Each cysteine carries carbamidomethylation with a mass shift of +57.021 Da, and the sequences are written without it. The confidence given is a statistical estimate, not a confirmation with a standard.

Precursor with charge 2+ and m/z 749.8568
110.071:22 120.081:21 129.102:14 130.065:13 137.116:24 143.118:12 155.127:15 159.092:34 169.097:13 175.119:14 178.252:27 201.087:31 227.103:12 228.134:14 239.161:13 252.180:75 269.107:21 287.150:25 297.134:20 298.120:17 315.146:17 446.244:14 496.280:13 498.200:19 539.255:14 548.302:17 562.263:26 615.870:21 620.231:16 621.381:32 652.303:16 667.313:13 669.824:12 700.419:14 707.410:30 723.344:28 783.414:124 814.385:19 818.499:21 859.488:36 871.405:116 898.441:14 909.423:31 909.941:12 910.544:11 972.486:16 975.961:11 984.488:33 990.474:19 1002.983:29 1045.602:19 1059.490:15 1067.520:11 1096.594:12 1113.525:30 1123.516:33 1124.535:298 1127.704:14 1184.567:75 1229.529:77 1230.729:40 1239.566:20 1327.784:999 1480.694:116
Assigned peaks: imm. F = 120.081, y1-H2O = 137.116, y1 = 155.127, imm. W = 159.092, y2 = 252.180, a2 = 287.150, b2-H2O = 297.134, b2-NH3 = 298.120, b2 = 315.146, b4-NH3 = 498.200, y5 = 539.255, y6 = 667.313, y7 = 814.385, y8 = 871.405, y9 = 984.488, y10 = 1113.525, y11 = 1184.567, b11-H2O = 1229.529
Peptide matches:
- QWAEIGFQGDDPK(+8) [0.99]
Precursor mass error: +0.7 ppm | Explained intensity: 22% | Bonds covered: 9 of 12 | Protein match: ELMO domain-containing protein 2 (ELMOD2, Q8IZ81) | Position in protein: 151-163 | Species: Homo sapiens

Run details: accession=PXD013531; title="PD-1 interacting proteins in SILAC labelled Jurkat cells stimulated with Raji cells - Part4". The biological material was derived from Homo sapiens. Experimental condition: strain: Jurkat T cells with heavy-labelled Raji B cells; material: PD-1-OST affinity-purified complexes from cell lysate; extract: Strep-Tactin affinity purification. Enzyme used for proteolysis: trypsin. For these measurements the instrument was Orbitrap Fusion Lumos. These are deconvoluted peaks, so an ion of higher charge, the precursor included, can appear at its 1+ m/z.